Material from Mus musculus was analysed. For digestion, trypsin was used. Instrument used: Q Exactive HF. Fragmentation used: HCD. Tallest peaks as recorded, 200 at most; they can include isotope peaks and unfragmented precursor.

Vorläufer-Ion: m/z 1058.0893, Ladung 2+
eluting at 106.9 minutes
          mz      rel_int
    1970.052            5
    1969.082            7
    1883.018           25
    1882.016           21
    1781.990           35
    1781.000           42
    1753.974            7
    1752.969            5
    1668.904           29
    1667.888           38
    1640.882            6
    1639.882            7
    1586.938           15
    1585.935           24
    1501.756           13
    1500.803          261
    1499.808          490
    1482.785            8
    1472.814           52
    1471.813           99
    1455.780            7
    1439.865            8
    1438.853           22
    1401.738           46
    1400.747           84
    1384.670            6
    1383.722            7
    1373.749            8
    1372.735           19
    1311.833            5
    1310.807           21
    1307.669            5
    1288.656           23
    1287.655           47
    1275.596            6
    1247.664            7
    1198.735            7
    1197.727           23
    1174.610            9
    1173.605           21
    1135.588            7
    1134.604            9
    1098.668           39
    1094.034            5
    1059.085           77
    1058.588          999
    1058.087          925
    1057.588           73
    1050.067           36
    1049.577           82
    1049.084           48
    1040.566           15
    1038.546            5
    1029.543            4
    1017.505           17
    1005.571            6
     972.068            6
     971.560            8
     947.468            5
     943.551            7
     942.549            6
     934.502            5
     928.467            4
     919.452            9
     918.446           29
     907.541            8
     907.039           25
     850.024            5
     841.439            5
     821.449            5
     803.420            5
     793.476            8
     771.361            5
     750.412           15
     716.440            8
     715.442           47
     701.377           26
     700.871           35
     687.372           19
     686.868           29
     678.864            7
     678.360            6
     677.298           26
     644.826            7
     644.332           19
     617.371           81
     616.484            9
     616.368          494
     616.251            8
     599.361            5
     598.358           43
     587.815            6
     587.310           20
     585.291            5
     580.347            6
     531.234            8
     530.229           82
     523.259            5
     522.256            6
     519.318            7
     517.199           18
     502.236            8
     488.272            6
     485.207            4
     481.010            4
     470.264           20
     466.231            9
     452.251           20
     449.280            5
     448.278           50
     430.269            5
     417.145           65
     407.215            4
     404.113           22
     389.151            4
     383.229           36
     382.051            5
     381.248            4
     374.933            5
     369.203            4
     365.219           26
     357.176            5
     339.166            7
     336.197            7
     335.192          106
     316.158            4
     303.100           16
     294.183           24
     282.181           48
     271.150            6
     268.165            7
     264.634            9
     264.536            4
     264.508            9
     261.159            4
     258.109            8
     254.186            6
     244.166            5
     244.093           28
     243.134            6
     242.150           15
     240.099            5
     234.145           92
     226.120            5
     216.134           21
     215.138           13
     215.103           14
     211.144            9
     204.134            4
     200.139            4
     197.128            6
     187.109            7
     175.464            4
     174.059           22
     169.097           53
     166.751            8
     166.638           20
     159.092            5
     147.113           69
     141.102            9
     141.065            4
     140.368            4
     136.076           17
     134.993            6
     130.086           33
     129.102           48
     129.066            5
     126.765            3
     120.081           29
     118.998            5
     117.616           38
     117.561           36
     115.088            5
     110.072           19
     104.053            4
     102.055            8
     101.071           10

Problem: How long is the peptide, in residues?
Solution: Its length is 18 residues.

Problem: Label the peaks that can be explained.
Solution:
147.113: y1
234.145: y2
335.192: y3
448.278: y4
519.318: y5
616.368: y6
715.442: y7
942.549: y9
1098.668: y10
1197.727: y11
1310.807: y12
1438.853: y13
1585.935: y14
793.476: y14^2
850.024: y15^2
907.039: y16^2
971.560: y17^2
174.059: b1
303.100: b2
417.145: b3
530.229: b4
677.298: b5
918.446: b7
1017.505: b8
1173.605: b9
587.310: b9^2
1287.655: b10
644.332: b10^2
1400.747: b11
700.871: b11^2
1499.808: b12
750.412: b12^2
1667.888: b14
1781.000: b15
1882.016: b16
1969.082: b17
129.102: y1-H2O
130.086: y1-NH3
216.134: y2-H2O
430.269: y4-H2O
598.358: y6-H2O
1383.722: b11-NH3
1482.785: b12-NH3
389.151: a3
502.236: a4
1372.735: a11
1471.813: a12
1049.084: p-H2O^2
1049.577: p-NH3^2
1058.087: p^2
141.102: internal PA-CO
169.097: internal PA
197.128: internal VP
215.138: internal LT
242.150: internal QL
244.093: internal EN
261.159: internal LF
268.165: internal VPA
271.150: internal RN
282.181: internal PAL
339.166: internal ENL-H2O
357.176: internal ENL
381.248: internal IVPA
383.229: internal PALT
470.264: internal PALTS
101.071: imm(Q)
102.055: imm(E)
104.053: imm(M)
120.081: imm(F)
336.197: y3 13C
449.280: y4 13C
531.234: b4 13C
587.815: b9^2 13C
599.361: y6-H2O 13C
617.371: y6 13C
701.377: b11^2 13C
716.440: y7 13C
907.541: y16^2 13C
919.452: b7 13C
943.551: y9 13C
972.068: y17^2 13C
1058.588: p^2 13C
1059.085: p^2 13C2
1174.610: b9 13C
1198.735: y11 13C
1288.656: b10 13C
1373.749: a11 13C
1439.865: y13 13C
1472.814: a12 13C
1500.803: b12 13C
1586.938: y14 13C
1668.904: b14 13C
1781.990: b15 13C
1883.018: b16 13C

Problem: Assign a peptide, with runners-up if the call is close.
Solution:
1) [Acetyl]-MENLFQLVRNIVPALTSK	99%

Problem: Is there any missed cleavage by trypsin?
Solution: n = 1; after R9.

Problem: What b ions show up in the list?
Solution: b1, b2, b3, b4, b5, b7, b8, b9, b10, b11, b12, b14, b15, b16 and b17.

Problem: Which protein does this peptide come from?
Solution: ATP-dependent (S)-NAD(P)H-hydrate dehydratase (Naxd, Q9CZ42), residues 46 to 63.

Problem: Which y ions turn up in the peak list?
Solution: y1, y2, y3, y4, y5, y6, y7, y9, y10, y11, y12, y13, y14, y15, y16 and y17.